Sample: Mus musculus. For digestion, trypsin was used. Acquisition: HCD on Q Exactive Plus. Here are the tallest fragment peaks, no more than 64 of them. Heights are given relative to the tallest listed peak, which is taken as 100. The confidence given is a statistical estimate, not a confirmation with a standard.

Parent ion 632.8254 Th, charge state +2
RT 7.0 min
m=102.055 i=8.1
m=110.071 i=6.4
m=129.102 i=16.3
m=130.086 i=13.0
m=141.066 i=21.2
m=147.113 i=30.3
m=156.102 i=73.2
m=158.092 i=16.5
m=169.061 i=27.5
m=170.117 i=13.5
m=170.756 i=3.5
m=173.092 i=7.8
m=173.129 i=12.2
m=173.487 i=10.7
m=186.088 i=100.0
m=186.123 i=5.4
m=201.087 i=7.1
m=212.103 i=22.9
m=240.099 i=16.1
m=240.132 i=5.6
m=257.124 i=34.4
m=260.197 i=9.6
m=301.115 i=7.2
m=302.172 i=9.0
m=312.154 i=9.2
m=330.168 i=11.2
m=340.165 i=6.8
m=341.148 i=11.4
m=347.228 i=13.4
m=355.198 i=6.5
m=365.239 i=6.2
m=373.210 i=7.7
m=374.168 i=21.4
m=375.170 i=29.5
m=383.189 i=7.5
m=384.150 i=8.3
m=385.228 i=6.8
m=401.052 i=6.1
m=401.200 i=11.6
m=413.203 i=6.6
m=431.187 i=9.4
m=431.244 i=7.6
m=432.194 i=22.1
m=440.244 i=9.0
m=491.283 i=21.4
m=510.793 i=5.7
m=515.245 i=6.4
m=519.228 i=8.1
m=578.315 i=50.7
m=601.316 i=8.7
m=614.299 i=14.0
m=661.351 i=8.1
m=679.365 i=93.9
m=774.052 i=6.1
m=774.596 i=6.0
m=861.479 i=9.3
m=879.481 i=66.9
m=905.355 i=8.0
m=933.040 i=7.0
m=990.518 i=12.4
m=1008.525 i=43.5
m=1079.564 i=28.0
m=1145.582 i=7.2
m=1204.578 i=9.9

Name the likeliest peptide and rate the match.
ANAEK(lac)TSGSSIK (90%)

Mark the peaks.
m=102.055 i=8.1 immonium E
m=110.071 i=6.4 unknown
m=129.102 i=16.3 y1-H2O
m=130.086 i=13.0 y1-NH3
m=141.066 i=21.2 unknown
m=147.113 i=30.3 y1
m=156.102 i=73.2 unknown
m=158.092 i=16.5 a2
m=169.061 i=27.5 b2-NH3
m=170.117 i=13.5 unknown
m=170.756 i=3.5 unknown
m=173.092 i=7.8 internal AE-CO
m=173.129 i=12.2 unknown
m=173.487 i=10.7 unknown
m=186.088 i=100.0 b2
m=186.123 i=5.4 unknown
m=201.087 i=7.1 internal AE
m=212.103 i=22.9 unknown
m=240.099 i=16.1 b3-NH3
m=240.132 i=5.6 unknown
m=257.124 i=34.4 b3
m=260.197 i=9.6 y2
m=301.115 i=7.2 unknown
m=302.172 i=9.0 internal K(lac)T
m=312.154 i=9.2 internal EK(lac)-H2O
m=330.168 i=11.2 internal EK(lac)
m=340.165 i=6.8 unknown
m=341.148 i=11.4 unknown
m=347.228 i=13.4 y3
m=355.198 i=6.5 unknown
m=365.239 i=6.2 unknown
m=373.210 i=7.7 unknown
m=374.168 i=21.4 unknown
m=375.170 i=29.5 unknown
m=383.189 i=7.5 unknown
m=384.150 i=8.3 unknown
m=385.228 i=6.8 unknown
m=401.052 i=6.1 unknown
m=401.200 i=11.6 unknown
m=413.203 i=6.6 unknown
m=431.187 i=9.4 unknown
m=431.244 i=7.6 unknown
m=432.194 i=22.1 unknown
m=440.244 i=9.0 y8^2
m=491.283 i=21.4 y5
m=510.793 i=5.7 unknown
m=515.245 i=6.4 internal NAEK(lac)
m=519.228 i=8.1 unknown
m=578.315 i=50.7 y6
m=601.316 i=8.7 unknown
m=614.299 i=14.0 unknown
m=661.351 i=8.1 y7-H2O
m=679.365 i=93.9 y7
m=774.052 i=6.1 unknown
m=774.596 i=6.0 unknown
m=861.479 i=9.3 unknown
m=879.481 i=66.9 y8
m=905.355 i=8.0 unknown
m=933.040 i=7.0 unknown
m=990.518 i=12.4 y9-H2O
m=1008.525 i=43.5 y9
m=1079.564 i=28.0 y10
m=1145.582 i=7.2 unknown
m=1204.578 i=9.9 unknown